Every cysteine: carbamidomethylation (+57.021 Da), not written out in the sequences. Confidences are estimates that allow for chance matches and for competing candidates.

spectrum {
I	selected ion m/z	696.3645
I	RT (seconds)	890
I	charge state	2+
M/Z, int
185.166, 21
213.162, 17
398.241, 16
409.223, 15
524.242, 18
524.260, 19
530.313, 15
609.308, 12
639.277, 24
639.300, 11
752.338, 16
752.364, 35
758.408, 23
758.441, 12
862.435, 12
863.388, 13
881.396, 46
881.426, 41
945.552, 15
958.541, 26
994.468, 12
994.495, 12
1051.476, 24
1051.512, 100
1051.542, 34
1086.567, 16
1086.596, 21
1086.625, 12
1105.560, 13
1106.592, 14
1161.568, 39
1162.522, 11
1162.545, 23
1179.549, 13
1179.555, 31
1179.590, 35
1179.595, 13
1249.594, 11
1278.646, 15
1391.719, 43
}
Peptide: IVQGLELDDFSR - very high, 99%
Modifications: none
Elemental formula: C61H98N16O21
Calculated mass: 1390.7092 Da
Explained intensity: 52%
Cleavages seen: 9 of 11
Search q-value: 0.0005
Source protein: Malate dehydrogenase (A0A0K0DVV0)
Protein positions: 300-311
Species: Strongyloides stercoralis
Ions assigned:
- a2, 185.166
- b2, 213.162
- b4, 398.241
- y3, 409.223
- y4, 524.242
- y5, 639.277
- y6, 752.364
- y7-H2O, 863.388
- y7, 881.396
- y8, 994.495
- y9, 1051.512
- y10-H2O, 1161.568
- y10-NH3, 1162.545
- y10, 1179.555
- y11, 1278.646
- parent, 1391.719

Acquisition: The sample derives from Strongyloides stercoralis. Sample details: material: infective third-stage larvae (iL3); time: 3 days agar plate culture; extract: RapiGest SF in TEAB lysate, tryptic digest. Protein digestion was performed with trypsin. Note that the instrument was TripleTOF 5600.